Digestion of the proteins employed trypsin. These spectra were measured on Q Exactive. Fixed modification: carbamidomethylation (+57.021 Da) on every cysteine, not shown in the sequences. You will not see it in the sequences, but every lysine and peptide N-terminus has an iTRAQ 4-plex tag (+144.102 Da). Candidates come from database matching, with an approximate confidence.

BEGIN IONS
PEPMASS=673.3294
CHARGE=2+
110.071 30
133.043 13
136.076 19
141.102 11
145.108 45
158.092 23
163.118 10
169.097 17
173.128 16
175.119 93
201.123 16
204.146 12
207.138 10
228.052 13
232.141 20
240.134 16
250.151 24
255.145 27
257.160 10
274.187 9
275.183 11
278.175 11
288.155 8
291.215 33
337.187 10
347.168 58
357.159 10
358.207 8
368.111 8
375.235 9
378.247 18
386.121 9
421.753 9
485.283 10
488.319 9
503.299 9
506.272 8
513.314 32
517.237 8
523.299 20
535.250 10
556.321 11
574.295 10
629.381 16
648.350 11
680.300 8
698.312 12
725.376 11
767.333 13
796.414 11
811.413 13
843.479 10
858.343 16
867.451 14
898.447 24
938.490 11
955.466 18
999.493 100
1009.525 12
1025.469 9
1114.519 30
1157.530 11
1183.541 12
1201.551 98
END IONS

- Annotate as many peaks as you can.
  175.119 y1
274.187 y2
375.235 y3
488.319 y4
648.350 y5
811.413 y6
898.447 y7
999.493 y8
1114.519 y9
232.141 b1
347.168 b2
535.250 b4
698.312 b5
858.343 b6
158.092 y1-NH3
257.160 y2-NH3
358.207 y3-NH3
517.237 b4-H2O
680.300 b5-H2O
204.146 a1
173.128 int(TV-CO)
201.123 int(TV)
133.043 imm(C(cam))
136.076 imm(Y)
145.108 intact tag

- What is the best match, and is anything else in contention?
  SN[Deamidated]TSYCLTVR [firm, 99%]

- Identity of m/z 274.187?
  Identity of m/z 274.187: y2 - the last 2 residues (VR), charge 1+.

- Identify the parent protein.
  Fibronectin type III domain-containing protein 8 (Fndc8, Q9D2H8), residues 247 to 256.

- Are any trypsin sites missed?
  None were missed.

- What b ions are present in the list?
  b1, b2, b4, b5 and b6.